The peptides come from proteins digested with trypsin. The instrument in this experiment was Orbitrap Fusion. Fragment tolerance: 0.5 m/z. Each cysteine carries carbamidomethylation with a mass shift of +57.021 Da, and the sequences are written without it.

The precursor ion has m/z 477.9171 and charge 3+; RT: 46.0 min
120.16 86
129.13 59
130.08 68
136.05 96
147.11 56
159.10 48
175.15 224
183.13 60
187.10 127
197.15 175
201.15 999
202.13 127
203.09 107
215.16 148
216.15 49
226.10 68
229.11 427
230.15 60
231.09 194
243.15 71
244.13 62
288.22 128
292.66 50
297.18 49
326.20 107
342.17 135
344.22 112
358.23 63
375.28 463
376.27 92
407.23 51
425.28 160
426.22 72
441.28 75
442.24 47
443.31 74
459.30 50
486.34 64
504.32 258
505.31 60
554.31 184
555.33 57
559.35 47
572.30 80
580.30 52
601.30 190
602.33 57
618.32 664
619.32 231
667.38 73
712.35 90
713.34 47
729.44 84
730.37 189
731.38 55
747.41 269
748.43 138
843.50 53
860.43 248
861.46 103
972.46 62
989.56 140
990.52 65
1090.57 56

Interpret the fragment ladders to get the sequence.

Precursor neutral mass is 1430.729 Da (m/z 477.9171, charge state 3+).

y-ion ladder, read starting at the C-terminus, from H2O plus a proton (19.018):
y1 175.15: +156.13 = R
y2 288.22: +113.07 = L/I
y3 375.28: +87.06 = S
y4 504.32: +129.04 = E
y5 618.32: +114.00 = N
y6 747.41: +129.09 = E
y7 860.43: +113.02 = L/I
y8 989.56: +129.13 = E
y9 1090.57: +101.01 = T
Taking the last y ion from MH+ leaves 341.17 = an open gap

Reading the b ions from the N-terminus, with a proton (1.007) as the start:
b2 229.11: +228.10 = a gap that fits D + L/I, or E + V, or M + P, or N + N (order open)
b3 342.17: +113.06 = L/I
b4 443.31: +101.14 = T
b5 572.30: +128.99 = E

What the steps support is {228.10}LTELENESLR; they leave the rest open. Leu and Ile weigh the same, so both are written L.

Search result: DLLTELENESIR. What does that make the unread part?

228.10: DL, 228.111 by calculation
The whole peptide comes to 1430.725 Da, against 1430.729 measured.

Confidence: firm
Assigned peaks: y1 at 175.15 | a2 at 201.15 | b2 at 229.11 | y2 at 288.22 | b3 at 342.17 | y3-17 at 358.23 | y3 at 375.28 | y3+i at 376.27 | b4-18 at 425.28 | b4 at 443.31 | y4 at 504.32 | y4+i at 505.31 | b5-18 at 554.31 | b5-18+i at 555.33 | b5 at 572.30 | y5-17 at 601.30 | y5 at 618.32 | y5+i at 619.32 | b6-18 at 667.38 | y6-17 at 730.37 | y6-17+i at 731.38 | y6 at 747.41 | y6+i at 748.43 | y7 at 860.43 | y7+i at 861.46 | y8-17 at 972.46 | y8 at 989.56 | y8+i at 990.52 | y9 at 1090.57